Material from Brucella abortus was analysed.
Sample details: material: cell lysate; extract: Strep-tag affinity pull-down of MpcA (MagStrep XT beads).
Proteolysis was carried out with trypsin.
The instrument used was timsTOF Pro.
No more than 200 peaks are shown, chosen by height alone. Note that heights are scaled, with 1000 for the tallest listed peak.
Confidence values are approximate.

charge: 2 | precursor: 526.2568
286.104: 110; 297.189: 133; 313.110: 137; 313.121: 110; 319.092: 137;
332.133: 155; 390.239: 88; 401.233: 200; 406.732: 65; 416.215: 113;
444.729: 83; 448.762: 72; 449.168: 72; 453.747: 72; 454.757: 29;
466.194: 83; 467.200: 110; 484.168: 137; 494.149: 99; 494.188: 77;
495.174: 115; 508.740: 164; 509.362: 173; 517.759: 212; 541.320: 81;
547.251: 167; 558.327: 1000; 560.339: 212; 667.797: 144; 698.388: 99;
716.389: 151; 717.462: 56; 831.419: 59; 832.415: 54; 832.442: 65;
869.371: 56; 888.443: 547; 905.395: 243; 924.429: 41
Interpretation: YGDGTPAKDK (0.99)
Modifications: none
Formula: C45H70N12O17
Calculated monoisotopic mass: 1050.4982 Da
Source protein: PepSY domain-containing protein (BruAb1_1622, Q57BP2)
Species: Brucella abortus
Interpreted peaks: y3 (390.24); y8 2+ (416.22); y9 2+ (444.73); a5 (466.19); b5 (494.19); y5 (558.33); y7-H2O (698.39); y7 (716.39); y8 (831.42); y8 isotope (832.42); y9 (888.44); b9 (905.40)